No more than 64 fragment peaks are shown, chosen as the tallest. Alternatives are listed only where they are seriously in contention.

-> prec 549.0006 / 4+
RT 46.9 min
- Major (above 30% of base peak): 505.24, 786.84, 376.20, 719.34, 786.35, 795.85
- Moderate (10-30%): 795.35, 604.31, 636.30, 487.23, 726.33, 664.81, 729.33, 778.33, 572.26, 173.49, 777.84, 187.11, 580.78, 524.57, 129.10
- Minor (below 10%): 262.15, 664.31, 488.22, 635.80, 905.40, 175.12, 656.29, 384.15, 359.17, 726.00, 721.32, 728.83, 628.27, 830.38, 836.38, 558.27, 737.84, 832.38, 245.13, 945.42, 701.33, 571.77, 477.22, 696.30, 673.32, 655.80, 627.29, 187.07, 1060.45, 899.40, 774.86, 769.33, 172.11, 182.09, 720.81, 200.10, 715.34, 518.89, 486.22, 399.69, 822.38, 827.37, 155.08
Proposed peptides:
1. QASDKDDRPFQGEDVENSR	99%
PTMs: none
Calculated monoisotopic mass: 2191.9730 Da
Precursor mass error: +0.1 ppm
Explained intensity: 76%
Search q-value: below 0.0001
From protein: Afadin (AFDN, P55196)
Protein positions: 179-197
Protein's organism: Homo sapiens
Measured neutral mass: 2191.973 Da
Ion assignments: a2 at 172.11; y1 at 175.12; b2-H2O at 182.09; internal GE at 187.07; b2 at 200.10; y2-NH3 at 245.13; y2 at 262.15; y3-NH3 at 359.17; y3 at 376.20; b4-H2O at 384.15; y4-H2O at 487.23; y4 at 505.24; b10-H2O++ at 571.77; b10-NH3++ at 572.26; b10++ at 580.78; y5 at 604.31; b6-NH3 at 628.27; b11-H2O++ at 635.80; y16+++ at 636.30; b12-H2O++ at 664.31; b12-NH3++ at 664.81; b12++ at 673.32; y6-H2O at 701.33; y6 at 719.34; b13-H2O++ at 728.83; b13-NH3++ at 729.33; b13++ at 737.84; y13++ at 774.86; b14-H2O++ at 786.35; b14-NH3++ at 786.84; b14++ at 795.35; b14++ 13C at 795.85; y14++ at 832.38; b15-NH3++ at 836.38; b8-NH3 at 899.40; y8 at 905.40; y16-NH3++ at 945.42

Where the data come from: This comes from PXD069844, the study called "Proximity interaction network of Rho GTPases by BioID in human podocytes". Sample source (organism): Homo sapiens. Doxycycline-induced BirA-Rho GTPase, 50 uM biotin 16 h, RIPA lysis, streptavidin pulldown, gel stacking band, trypsin digestion, nanoLC 3 h gradient, Orbitrap Fusion HCD, Mascot search. Experimental condition: material: immortalized podocytes, streptavidin pulldown; treatment: BioID bait Cdc42; genotype: wild type. Enzyme used for proteolysis: trypsin. Instrument of acquisition: Orbitrap Fusion.